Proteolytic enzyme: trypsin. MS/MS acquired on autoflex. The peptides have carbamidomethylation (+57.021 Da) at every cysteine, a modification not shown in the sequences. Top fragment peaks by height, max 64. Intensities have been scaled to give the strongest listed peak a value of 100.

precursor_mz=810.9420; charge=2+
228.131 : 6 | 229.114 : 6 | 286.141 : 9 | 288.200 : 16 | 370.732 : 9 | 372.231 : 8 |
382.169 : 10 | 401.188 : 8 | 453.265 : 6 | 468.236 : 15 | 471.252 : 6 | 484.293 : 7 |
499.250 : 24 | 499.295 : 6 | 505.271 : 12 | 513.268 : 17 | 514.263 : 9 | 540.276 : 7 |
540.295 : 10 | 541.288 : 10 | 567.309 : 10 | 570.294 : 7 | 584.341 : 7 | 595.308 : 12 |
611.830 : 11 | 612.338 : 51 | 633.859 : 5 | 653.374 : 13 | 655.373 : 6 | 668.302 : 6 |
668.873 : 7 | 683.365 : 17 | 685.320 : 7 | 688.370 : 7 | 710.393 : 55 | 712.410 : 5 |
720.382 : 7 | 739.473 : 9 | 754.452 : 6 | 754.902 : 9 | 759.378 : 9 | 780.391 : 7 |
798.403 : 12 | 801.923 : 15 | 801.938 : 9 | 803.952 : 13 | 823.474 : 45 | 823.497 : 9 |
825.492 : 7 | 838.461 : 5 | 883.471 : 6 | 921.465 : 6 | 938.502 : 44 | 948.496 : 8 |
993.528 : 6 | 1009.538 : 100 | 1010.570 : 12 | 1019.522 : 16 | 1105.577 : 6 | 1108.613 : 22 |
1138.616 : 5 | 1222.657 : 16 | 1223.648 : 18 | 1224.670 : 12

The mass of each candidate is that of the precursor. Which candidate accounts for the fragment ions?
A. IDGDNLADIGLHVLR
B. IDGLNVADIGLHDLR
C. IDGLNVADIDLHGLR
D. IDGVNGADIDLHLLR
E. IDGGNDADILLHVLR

Answer B: IDGLNVADIGLHDLR.

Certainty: firm
Assigned peaks: {"y2+ +LR": 288.200, "y4+ +HD": 540.295, "y5+ +L": 653.374, "y6+ +G": 710.393, "y7+ +I": 823.474, "y8+ +D": 938.502, "y9+ +A": 1009.538, "y9++": 505.271, "y10+ +V": 1108.613, "y11+ +N": 1222.657, "y11++": 611.830, "b2+ +ID": 229.114, "b3+ +G": 286.141, "b5+ +LN": 513.268, "b6+ +V": 612.338, "b7+ +A": 683.365, "b8+ +D": 798.403, "y8-NH3+": 921.465, "y13-NH3++": 688.370, "b6-NH3+": 595.308, "b8-H2O+": 780.391, "a6+": 584.341, "a7+": 655.373, "precursor-H2O++": 801.938}